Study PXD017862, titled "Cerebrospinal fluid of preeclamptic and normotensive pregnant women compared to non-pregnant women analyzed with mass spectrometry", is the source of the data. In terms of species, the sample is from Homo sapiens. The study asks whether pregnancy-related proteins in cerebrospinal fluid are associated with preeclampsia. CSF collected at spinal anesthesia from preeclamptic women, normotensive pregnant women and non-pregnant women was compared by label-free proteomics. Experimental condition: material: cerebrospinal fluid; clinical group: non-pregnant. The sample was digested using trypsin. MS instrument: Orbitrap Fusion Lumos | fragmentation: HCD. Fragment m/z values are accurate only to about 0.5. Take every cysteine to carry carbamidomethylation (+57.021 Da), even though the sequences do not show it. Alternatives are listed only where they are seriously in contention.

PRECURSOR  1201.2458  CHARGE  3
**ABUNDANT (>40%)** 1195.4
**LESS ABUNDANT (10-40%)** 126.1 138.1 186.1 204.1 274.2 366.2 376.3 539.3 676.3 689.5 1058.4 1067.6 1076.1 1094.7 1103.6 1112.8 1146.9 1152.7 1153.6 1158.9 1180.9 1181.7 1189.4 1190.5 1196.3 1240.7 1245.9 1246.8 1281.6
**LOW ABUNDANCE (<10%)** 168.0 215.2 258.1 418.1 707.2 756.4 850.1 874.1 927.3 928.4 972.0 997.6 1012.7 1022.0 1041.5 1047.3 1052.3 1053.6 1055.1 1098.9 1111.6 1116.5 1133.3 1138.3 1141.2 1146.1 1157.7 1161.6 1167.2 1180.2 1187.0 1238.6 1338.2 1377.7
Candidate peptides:
1. LTVDKSRWQQGNVFSCSVMHEALHNHYTQK via the M+1 peak: low, 45%
2. LTVDKSRWQEGNVFSCSVMHEALHNHYTQK: low, 40%
Another sequence also explains some of the peaks.
Precursor neutral mass: 3600.716 Da (M+1 peak)
Fragment ions (top candidate):
1058.4,y26^3
1103.6,b19-H2O^2 or b28-H2O^3
138.1,y2^2
1245.9,b21^2
1112.8,b19^2
1180.9,b20^2
539.3,y4
1076.1,b27^3
689.5,y11^2
376.3,y3
1094.7,y18^2
676.3,y5
1240.7,y10
928.4,y15^2
215.2,b2
927.3,y7
1047.3,b18^2
997.6,b17^2
1180.2,y20^2
258.1,y2-NH3
1111.6,y9
874.1,b15^2
1377.7,y11